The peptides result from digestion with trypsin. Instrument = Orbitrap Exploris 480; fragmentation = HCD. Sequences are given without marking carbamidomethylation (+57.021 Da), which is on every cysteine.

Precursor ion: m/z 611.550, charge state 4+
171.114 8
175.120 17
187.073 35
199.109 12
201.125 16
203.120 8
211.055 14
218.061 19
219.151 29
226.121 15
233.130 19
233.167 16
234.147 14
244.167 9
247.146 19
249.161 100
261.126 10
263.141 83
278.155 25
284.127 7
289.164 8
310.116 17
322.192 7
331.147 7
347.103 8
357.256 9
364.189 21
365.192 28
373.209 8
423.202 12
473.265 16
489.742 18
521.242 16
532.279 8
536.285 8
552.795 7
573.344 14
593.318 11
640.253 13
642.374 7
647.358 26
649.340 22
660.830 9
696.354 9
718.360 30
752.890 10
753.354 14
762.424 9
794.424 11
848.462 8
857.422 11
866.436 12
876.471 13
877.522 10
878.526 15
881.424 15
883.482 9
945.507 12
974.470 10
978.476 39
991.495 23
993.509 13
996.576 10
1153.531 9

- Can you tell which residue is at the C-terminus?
  K (lysine).

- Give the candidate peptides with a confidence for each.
  GECGIGDHILATDIDNLKNEMK
Conf.: high, 99%

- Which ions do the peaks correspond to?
  278.155 [y2] | 521.242 [y4] | 261.126 [y4++] | 649.340 [y5] | 762.424 [y6] | 876.471 [y7] | 991.495 [y8] | 552.795 [y9++] | 660.830 [y11++] | 696.354 [y12++] | 752.890 [y13++] | 187.073 [b2] | 347.103 [b3] | 373.209 [y6-NH3++] | 974.470 [y8-NH3]

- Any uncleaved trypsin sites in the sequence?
  1 missed, following K18.

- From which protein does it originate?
  Serine protease nudel (692672, A0A8R2C6P3), residues 1699 to 1720 (shared; other genes: 1).

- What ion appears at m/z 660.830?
  That's y11++ at m/z 660.830, in other words the last 11 residues (TDIDNLKNEMK), charge 2+.